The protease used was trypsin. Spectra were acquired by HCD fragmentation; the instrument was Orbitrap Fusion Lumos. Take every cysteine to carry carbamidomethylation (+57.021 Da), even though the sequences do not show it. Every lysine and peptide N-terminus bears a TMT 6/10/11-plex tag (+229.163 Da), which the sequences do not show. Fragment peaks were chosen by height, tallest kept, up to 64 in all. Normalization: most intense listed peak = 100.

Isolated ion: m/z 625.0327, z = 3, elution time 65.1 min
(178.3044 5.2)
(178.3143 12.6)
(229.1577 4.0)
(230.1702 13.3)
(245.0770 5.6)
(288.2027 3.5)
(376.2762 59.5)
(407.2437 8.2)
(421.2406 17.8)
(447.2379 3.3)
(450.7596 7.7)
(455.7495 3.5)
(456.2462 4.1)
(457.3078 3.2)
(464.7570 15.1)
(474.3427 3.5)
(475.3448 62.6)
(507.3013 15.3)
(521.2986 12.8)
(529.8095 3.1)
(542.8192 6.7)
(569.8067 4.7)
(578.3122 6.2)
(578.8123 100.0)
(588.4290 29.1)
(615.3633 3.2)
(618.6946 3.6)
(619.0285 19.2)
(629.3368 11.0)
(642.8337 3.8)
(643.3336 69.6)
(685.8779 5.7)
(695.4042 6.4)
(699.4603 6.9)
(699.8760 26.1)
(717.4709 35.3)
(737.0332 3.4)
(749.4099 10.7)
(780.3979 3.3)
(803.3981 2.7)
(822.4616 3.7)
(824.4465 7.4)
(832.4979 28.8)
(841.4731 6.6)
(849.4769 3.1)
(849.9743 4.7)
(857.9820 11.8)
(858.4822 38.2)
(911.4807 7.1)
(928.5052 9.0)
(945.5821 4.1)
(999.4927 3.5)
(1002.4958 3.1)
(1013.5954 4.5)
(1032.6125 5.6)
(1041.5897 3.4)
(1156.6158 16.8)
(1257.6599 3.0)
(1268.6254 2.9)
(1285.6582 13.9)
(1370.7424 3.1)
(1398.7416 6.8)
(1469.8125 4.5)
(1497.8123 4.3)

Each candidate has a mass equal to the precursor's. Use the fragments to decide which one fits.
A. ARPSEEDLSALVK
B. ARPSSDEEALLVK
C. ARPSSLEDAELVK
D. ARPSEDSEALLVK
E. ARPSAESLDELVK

ARPSAESLDELVK, listed as E.

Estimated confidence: high
Interpreted peaks: 229.1577 = b2++ | 230.1702 = whole tag | 245.0770 = DE internal | 376.2762 = y1 | 421.2406 = b6++ | 455.7495 = b7-H2O++ | 456.2462 = b7-NH3++ | 457.3078 = b2 | 464.7570 = b7++ | 475.3448 = y2 | 521.2986 = b8++ | 569.8067 = b9-H2O++ | 578.8123 = b9++ | 588.4290 = y3 | 619.0285 = prec-H2O+++ | 643.3336 = b10++ | 695.4042 = b5-NH3 | 699.4603 = y4-H2O | 699.8760 = b11++ | 717.4709 = y4 | 749.4099 = b12++ | 824.4465 = b6-NH3 | 832.4979 = y5 | 841.4731 = b6 | 911.4807 = b7-NH3 | 928.5052 = b7 | 945.5821 = y6 | 1013.5954 = a8 | 1032.6125 = y7 | 1041.5897 = b8 | 1156.6158 = b9 | 1257.6599 = a10 | 1268.6254 = b10-NH3 | 1285.6582 = b10 | 1370.7424 = a11 | 1398.7416 = b11 | 1469.8125 = a12 | 1497.8123 = b12